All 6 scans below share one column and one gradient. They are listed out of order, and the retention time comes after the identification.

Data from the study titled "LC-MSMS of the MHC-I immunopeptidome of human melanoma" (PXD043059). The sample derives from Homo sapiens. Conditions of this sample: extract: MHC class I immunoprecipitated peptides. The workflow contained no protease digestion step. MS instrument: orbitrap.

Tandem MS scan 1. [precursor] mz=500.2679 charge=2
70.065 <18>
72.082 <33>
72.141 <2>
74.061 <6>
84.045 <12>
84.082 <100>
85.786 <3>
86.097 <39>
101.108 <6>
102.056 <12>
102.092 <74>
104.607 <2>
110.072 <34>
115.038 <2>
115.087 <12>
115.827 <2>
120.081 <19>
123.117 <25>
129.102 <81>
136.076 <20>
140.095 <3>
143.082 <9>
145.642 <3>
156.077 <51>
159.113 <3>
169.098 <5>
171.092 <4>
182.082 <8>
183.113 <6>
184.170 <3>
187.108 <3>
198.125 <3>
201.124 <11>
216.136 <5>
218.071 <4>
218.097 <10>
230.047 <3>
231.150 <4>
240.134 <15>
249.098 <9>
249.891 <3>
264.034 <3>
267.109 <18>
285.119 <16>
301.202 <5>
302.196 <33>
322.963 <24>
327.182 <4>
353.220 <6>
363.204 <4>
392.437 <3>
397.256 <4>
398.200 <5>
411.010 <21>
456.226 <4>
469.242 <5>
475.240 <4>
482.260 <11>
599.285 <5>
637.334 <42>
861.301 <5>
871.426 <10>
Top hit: KSFPAAIEH, 99%
Ion assignments: 156.077 -> y1 | 285.119 -> y2 | 398.200 -> y3 | 469.242 -> y4 | 637.334 -> y6 | 871.426 -> y8 | 216.136 -> b2 | 363.204 -> b3 | 267.109 -> y2-H2O | 198.125 -> b2-H2O | 101.108 -> a1 | 240.134 -> internal-PAA | 353.220 -> internal-PAAI | 482.260 -> internal-PAAIE | 70.065 -> P immonium | 84.045 -> E-H2O immonium | 84.082 -> K-NH3 immonium | 86.097 -> L/I immonium | 102.056 -> E immonium | 110.072 -> H immonium | 120.081 -> F immonium
Recorded at 41.9 min

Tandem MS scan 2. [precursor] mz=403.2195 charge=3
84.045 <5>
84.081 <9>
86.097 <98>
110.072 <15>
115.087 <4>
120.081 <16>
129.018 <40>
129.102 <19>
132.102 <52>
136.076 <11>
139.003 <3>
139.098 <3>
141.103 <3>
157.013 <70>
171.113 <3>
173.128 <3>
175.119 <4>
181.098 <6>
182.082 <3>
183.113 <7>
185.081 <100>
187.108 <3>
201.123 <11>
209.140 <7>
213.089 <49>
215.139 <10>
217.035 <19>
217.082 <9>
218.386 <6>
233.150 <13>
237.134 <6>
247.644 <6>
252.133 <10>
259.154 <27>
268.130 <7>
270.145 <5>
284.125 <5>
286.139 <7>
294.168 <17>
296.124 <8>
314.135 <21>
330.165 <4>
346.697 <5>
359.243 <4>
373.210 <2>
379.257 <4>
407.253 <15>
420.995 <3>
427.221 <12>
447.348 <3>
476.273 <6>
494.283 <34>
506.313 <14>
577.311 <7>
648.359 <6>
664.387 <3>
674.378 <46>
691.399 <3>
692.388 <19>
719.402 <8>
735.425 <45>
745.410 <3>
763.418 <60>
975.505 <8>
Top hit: RHISPTAPDTL, 99%
Ion assignments: 132.102 -> y1 | 233.150 -> y2 | 294.168 -> b2 | 407.253 -> b3 | 494.283 -> b4 | 247.644 -> b4²⁺ | 692.388 -> b6 | 346.697 -> b6²⁺ | 763.418 -> b7 | 975.505 -> b9 | 215.139 -> y2-H2O | 330.165 -> y3-H2O | 427.221 -> y4-H2O | 476.273 -> b4-H2O | 674.378 -> b6-H2O | 745.410 -> b7-H2O | 373.210 -> b7-H2O²⁺ | 379.257 -> a3 | 664.387 -> a6 | 735.425 -> a7 | 173.128 -> internal-IS-CO | 183.113 -> internal-IS-H2O | 201.123 -> internal-IS | 213.089 -> internal-PD | 217.082 -> internal-DT | 252.133 -> internal-PTA-H2O | 268.130 -> internal-SPT-H2O | 270.145 -> internal-PTA | 284.125 -> internal-APD | 286.139 -> internal-SPT | 296.124 -> internal-PDT-H2O | 314.135 -> internal-PDT | 86.097 -> L/I immonium | 110.072 -> H immonium
Recorded at 44.9 min

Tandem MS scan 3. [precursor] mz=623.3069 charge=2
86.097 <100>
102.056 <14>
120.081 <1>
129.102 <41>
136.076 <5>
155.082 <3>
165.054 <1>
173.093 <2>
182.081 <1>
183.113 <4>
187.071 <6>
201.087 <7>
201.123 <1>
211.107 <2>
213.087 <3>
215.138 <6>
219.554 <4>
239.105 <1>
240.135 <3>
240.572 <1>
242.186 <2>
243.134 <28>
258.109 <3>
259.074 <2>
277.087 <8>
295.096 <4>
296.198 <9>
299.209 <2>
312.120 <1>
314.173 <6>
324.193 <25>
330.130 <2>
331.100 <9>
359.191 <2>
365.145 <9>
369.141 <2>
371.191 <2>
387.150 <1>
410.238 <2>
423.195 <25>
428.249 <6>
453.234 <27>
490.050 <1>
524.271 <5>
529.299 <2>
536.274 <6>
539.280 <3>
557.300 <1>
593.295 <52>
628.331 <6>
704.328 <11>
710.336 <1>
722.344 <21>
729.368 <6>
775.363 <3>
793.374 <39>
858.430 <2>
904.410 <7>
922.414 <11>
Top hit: [-17.0265]-QVIEAEGLKEM[+15.9949], 99%
Ion assignments: 295.096 -> y2 | 423.195 -> y3 | 536.274 -> y4 | 593.295 -> y5 | 722.344 -> y6 | 793.374 -> y7 | 922.414 -> y8 | 211.107 -> b2 | 324.193 -> b3 | 453.234 -> b4 | 524.271 -> b5 | 710.336 -> b7 | 277.087 -> y2-H2O | 359.191 -> y3-CH4SO | 529.299 -> y5-CH4SO | 704.328 -> y6-H2O | 775.363 -> y7-H2O | 904.410 -> y8-H2O | 183.113 -> a2 | 296.198 -> a3 | 173.093 -> internal-EA-CO | 187.071 -> internal-EG | 201.087 -> internal-EA | 215.138 -> internal-IE-CO | 242.186 -> internal-LK | 243.134 -> internal-IE | 258.109 -> internal-AEG | 299.209 -> internal-GLK | 312.120 -> internal-EAE-H2O | 314.173 -> internal-IEA | 330.130 -> internal-EAE | 371.191 -> internal-AEGL | 387.150 -> internal-EAEG | 428.249 -> internal-EGLK | 86.097 -> L/I immonium | 102.056 -> E immonium
Recorded at 67.7 min

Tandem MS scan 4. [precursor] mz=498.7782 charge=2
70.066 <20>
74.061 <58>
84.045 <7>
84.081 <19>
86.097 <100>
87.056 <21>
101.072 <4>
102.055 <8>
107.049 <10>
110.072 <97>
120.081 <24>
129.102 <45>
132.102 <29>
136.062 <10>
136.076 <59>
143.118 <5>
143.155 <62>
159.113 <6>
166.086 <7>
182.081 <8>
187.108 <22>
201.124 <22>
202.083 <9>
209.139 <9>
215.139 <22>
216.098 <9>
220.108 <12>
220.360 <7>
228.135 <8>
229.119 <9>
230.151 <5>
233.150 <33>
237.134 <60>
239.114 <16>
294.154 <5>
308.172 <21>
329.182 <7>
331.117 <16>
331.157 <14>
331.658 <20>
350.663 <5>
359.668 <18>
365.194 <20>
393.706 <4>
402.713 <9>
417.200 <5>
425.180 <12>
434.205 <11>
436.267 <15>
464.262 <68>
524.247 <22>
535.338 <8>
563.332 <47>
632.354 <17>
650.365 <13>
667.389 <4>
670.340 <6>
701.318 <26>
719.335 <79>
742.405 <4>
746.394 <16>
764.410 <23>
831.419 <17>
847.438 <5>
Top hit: VHAGVVSNTL, 99%
Ion assignments: 132.102 -> y1 | 233.150 -> y2 | 237.134 -> b2 | 308.172 -> b3 | 365.194 -> b4 | 464.262 -> b5 | 563.332 -> b6 | 650.365 -> b7 | 764.410 -> b8 | 215.139 -> y2-H2O | 329.182 -> y3-H2O | 417.200 -> y4-NH3 | 742.405 -> y8-H2O | 746.394 -> b8-H2O | 847.438 -> b9-H2O | 209.139 -> a2 | 436.267 -> a5 | 535.338 -> a6 | 159.113 -> internal-VS-CO | 187.108 -> internal-VS | 202.083 -> internal-SN | 216.098 -> internal-NT | 228.135 -> internal-AGV | 74.061 -> T immonium | 86.097 -> L/I immonium | 87.056 -> N immonium | 110.072 -> H immonium
Recorded at 50.1 min

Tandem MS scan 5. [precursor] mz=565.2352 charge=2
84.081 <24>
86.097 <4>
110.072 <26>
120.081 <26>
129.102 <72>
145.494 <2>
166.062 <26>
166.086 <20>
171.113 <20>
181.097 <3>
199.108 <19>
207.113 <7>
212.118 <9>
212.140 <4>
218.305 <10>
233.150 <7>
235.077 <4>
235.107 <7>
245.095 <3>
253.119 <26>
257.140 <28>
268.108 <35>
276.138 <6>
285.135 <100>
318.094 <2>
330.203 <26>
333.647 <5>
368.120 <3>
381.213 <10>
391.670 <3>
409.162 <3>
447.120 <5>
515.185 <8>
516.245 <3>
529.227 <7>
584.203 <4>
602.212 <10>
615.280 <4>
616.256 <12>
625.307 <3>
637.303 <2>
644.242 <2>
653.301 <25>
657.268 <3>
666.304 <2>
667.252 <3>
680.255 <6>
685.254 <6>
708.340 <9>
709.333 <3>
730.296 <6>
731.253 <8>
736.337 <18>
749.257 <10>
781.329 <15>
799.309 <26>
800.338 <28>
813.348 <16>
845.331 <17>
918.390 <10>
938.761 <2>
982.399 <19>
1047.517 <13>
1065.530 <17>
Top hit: FHDDSM[+15.9949]KSF, 99%
Ion assignments: 166.086 -> y1 | 253.119 -> y2 | 381.213 -> y3 | 615.280 -> y5 | 845.331 -> y7 | 982.399 -> y8 | 285.135 -> b2 | 515.185 -> b4 | 602.212 -> b5 | 749.257 -> b6 | 235.107 -> y2-H2O | 666.304 -> y6-CH4SO | 918.390 -> y8-CH4SO | 584.203 -> b5-H2O | 685.254 -> b6-CH4SO | 731.253 -> b6-H2O | 813.348 -> b7-CH4SO | 257.140 -> a2 | 318.094 -> internal-DDS | 368.120 -> internal-HDD | 84.081 -> K-NH3 immonium | 110.072 -> H immonium | 120.081 -> F immonium
Recorded at 32.2 min

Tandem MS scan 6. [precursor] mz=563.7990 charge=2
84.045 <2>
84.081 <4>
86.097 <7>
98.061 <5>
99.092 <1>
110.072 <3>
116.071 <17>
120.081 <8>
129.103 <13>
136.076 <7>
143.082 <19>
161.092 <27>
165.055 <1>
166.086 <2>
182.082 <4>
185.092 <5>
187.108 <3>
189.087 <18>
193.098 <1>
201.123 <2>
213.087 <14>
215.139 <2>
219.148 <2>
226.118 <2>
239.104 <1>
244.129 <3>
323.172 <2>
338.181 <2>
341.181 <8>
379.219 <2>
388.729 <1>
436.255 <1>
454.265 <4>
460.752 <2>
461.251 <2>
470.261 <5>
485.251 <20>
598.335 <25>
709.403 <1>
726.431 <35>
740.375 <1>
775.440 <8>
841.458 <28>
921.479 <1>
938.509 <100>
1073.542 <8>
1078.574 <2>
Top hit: STPDKIFRY, 99%
Ion assignments: 182.082 -> y1 | 338.181 -> y2 | 485.251 -> y3 | 598.335 -> y4 | 726.431 -> y5 | 841.458 -> y6 | 938.509 -> y7 | 189.087 -> b2 | 709.403 -> y5-NH3 | 921.479 -> y7-NH3 | 460.752 -> y7-H2O²⁺ | 161.092 -> a2 | 185.092 -> internal-PD-CO | 213.087 -> internal-PD | 244.129 -> internal-DK | 341.181 -> internal-PDK | 454.265 -> internal-PDKI | 84.081 -> K-NH3 immonium | 86.097 -> L/I immonium | 120.081 -> F immonium | 136.076 -> Y immonium
Recorded at 54.1 min